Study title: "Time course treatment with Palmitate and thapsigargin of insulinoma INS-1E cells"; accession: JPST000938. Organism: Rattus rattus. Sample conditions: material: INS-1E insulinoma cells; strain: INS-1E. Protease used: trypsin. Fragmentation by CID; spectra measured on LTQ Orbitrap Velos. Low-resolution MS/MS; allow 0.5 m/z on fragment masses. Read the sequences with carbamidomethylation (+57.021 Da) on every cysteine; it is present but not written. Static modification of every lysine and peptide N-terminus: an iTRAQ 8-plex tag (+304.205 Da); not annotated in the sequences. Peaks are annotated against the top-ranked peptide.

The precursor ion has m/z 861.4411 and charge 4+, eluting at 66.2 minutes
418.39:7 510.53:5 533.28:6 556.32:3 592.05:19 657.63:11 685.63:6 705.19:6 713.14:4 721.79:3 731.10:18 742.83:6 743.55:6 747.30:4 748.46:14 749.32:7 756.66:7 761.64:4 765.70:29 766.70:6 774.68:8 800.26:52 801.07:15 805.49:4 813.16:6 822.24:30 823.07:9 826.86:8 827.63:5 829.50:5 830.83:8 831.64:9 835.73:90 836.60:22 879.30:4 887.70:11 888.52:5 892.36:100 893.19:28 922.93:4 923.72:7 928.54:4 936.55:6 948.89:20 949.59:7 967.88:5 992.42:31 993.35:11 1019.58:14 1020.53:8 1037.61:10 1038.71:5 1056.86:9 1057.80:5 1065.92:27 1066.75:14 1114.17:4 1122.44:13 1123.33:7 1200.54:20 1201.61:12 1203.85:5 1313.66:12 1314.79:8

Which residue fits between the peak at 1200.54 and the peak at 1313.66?
Here the gap is 113.12, a match for leucine or isoleucine (L/I) with its residue mass of 113.08.

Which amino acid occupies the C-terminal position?
F = phenylalanine.

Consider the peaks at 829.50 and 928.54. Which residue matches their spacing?
The gap equals 99.04 and corresponds to valine (V), which has a residue mass of 99.07.

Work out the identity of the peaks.
556.32 -> y4; 829.50 -> y7; 928.54 -> y8; 800.26 -> y14(2+); 835.73 -> y15(2+); 892.36 -> y16(2+); 948.89 -> y17(2+); 992.42 -> y18(2+); 1065.92 -> y19(2+); 1122.44 -> y20(2+); 1203.85 -> y21(2+); 418.39 -> b1; 533.28 -> b2; 748.46 -> b4; 936.55 -> b6; 1200.54 -> b8; 1313.66 -> b9; 657.63 -> b9(2+); 731.10 -> b10(2+); 774.68 -> b11(2+); 887.70 -> b13(2+); 1019.58 -> b7-18; 1037.61 -> b7 or b16(2+); 749.32 -> b4+i; 1314.79 -> b9+i

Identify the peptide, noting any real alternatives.
LDTNTSTYLM(ox)SLLANDTLNIVASDHRPF (firm)

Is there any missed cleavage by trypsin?
No site was missed.

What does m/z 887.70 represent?
The peak at m/z 887.70 comes from b13(2+), that is, the first 13 residues (LDTNTSTYLMSLL), charge 2+.

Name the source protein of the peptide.
Dihydropyrimidinase-related protein 5 (Dpysl5, Q9JHU0, Rattus norvegicus), residues 302 to 329.